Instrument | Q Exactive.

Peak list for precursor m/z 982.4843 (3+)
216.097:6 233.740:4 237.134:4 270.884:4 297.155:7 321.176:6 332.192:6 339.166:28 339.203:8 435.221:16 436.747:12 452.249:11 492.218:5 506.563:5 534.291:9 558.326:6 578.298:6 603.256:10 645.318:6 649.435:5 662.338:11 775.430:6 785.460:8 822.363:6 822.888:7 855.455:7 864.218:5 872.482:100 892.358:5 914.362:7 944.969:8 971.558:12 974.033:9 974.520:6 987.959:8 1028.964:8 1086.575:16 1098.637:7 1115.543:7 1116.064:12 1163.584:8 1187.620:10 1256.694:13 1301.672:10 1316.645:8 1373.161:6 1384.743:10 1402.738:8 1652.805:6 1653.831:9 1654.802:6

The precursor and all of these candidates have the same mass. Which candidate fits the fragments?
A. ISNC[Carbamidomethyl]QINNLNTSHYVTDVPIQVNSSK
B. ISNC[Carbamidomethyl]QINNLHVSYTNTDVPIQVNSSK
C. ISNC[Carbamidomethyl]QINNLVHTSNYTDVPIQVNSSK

Answer: B (ISNC[Carbamidomethyl]QINNLHVSYTNTDVPIQVNSSK). The number of matched b and y ions is 15 for A, 19 for B and 16 for C.

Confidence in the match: 99%
Peak assignments:
ion	m/z
int. TN	216.097
int. HV	237.134
b3-H2O	297.155
y3	321.176
int. PIQ	339.203
y4	435.221
y8²⁺	436.747
y5	534.291
b5	603.256
y6-NH3	645.318
y6	662.338
y7	775.430
b14²⁺	822.888
y8-NH3	855.455
y8	872.482
y17²⁺	944.969
y9	971.558
b17²⁺	987.959
b18-NH3²⁺	1028.964
y10	1086.575
y20²⁺	1115.543
y21-NH3²⁺	1163.584
y11	1187.620
y12	1301.672
y24²⁺	1373.161
y13	1402.738
y15	1652.805
y15 iso1	1653.831